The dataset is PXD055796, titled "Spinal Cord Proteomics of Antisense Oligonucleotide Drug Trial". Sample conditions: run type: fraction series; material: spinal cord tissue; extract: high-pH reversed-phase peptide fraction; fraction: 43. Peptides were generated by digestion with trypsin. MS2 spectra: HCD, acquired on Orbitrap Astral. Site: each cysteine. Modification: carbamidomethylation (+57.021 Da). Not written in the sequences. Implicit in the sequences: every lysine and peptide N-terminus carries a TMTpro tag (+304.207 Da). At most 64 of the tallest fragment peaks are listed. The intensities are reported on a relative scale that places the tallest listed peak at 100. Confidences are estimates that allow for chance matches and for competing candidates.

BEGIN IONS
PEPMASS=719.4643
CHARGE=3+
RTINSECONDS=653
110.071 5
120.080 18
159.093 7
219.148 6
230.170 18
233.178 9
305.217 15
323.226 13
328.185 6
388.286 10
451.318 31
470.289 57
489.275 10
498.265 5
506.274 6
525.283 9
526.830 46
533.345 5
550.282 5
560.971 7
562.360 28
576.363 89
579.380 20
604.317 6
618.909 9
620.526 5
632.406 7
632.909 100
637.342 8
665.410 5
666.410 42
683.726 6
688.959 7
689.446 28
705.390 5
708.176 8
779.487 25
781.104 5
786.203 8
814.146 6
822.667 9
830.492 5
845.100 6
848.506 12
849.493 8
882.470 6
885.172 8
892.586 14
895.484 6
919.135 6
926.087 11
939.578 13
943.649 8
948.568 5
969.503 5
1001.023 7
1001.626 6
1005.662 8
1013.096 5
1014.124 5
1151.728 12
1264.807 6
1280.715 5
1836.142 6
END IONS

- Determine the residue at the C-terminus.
  The residue is lysine (K).

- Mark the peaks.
  internal DIV = 328.185, y1+ = 451.318, b3++ = 470.289, b4++ = 526.830, y2-NH3+ = 562.360, b5++ = 576.363, y2+ = 579.380, b6++ = 632.909, y3+ = 666.410, b7++ = 689.446, y4+ = 779.487, y5+ = 892.586, b3+ = 939.578, y6+ = 1005.662, b5+ = 1151.728, b6+ = 1264.807

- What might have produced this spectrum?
  KSDIVLLLSQK
ID confidence: firm, 99%

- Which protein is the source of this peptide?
  Tyrosine-protein kinase Fer (FER, P16591), residues 347 to 357.